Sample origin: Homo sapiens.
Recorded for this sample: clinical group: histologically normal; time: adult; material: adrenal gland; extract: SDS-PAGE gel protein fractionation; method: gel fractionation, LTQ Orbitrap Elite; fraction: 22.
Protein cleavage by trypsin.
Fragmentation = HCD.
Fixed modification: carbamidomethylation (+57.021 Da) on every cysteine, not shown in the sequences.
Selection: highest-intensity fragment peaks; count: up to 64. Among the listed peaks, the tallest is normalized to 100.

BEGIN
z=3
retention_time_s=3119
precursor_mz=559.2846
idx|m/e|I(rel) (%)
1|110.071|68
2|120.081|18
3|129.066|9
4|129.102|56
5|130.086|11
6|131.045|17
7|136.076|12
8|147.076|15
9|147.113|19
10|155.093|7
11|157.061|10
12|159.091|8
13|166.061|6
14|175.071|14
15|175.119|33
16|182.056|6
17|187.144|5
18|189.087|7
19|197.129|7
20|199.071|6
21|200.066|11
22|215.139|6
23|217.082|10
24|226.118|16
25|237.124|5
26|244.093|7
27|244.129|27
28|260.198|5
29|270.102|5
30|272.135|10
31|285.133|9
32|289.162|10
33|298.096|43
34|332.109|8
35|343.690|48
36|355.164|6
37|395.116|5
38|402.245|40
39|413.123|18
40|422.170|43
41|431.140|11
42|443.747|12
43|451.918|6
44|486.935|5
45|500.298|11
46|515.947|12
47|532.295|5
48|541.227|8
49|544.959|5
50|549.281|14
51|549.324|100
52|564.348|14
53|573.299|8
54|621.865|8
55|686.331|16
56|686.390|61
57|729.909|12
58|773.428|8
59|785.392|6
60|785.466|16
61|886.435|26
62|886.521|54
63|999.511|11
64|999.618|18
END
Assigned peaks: y1 at 175.12, y2 at 289.16, y3 at 402.25, y5^2 at 343.69, y7^2 at 443.75, b1 at 131.05, y2-NH3 at 272.14, b2-H2O at 200.07, internal SED at 332.11, imm(H) at 110.07, imm(F) at 120.08
Matches:
  (carb)-SSSEDKITVHFINR 99%
PTMs: carbamylation on the N-terminus
Elemental formula: C71H114N22O25
Monoisotopic mass: 1674.8325 Da
Intensity explained: 25%
Bonds covered: 6 of 13
Protein: Adrenodoxin, mitochondrial (FDX1, P10109)
Protein positions: 61-74
Measured neutral mass: 1674.832 Da
Residues the ladder does not order: S2-I7, T8-V9, H10-F11